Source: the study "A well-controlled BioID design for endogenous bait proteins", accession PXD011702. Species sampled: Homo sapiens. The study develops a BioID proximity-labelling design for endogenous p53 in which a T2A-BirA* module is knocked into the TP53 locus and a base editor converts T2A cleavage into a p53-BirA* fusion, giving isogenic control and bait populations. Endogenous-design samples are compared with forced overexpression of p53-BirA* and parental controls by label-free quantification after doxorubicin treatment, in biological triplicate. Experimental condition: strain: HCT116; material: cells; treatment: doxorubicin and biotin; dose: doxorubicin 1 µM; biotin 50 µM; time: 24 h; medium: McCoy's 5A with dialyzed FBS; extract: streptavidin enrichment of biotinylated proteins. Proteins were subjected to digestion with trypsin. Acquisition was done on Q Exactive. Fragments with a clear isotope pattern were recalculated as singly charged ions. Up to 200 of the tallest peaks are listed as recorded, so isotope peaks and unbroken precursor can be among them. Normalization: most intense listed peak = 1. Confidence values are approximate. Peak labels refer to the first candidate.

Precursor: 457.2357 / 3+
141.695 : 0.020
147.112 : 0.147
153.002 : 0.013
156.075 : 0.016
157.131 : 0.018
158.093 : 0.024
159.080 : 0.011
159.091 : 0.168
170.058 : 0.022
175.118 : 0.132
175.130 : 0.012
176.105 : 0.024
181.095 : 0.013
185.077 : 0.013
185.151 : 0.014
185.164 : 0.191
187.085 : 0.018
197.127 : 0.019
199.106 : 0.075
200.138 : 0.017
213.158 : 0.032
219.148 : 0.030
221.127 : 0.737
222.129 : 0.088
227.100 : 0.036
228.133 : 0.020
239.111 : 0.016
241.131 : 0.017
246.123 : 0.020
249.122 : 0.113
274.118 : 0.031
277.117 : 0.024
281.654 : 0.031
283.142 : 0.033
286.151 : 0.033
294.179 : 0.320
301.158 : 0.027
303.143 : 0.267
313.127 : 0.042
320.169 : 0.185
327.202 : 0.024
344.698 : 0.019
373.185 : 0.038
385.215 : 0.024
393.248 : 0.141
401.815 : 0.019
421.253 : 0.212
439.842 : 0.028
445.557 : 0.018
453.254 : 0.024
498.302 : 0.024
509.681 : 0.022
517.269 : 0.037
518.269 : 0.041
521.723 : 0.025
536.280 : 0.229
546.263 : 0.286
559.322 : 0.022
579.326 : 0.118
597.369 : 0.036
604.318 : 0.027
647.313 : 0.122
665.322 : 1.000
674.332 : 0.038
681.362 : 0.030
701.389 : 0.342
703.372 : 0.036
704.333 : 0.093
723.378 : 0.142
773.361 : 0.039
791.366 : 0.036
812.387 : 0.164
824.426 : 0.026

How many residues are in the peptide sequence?
11 residues.

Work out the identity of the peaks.
294.18,y2
546.26,b4
303.14,b2-NH3
320.17,b2
159.09,W immonium
147.11,y1
723.38,y6
393.25,y3
647.31,b5
579.33,y4
704.33,b6
518.27,a4
373.19,internal SWV
791.37,b7
281.65,y4-NH3 2+
824.43,y7
197.13,y3 2+

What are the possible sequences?
  YRPETGSWVFK	very high

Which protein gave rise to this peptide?
Nuclear pore complex protein Nup98-Nup96 (NUP98, P52948), residues 866 to 876.

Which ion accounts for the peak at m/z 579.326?
The identity of the m/z 579.326 peak is y4: the last 4 residues (WVFK), charge 1+.

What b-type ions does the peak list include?
b2, b4, b5, b6 and b7.

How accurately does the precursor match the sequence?
From the calculated m/z, 457.2348, an error of +1.9 ppm follows.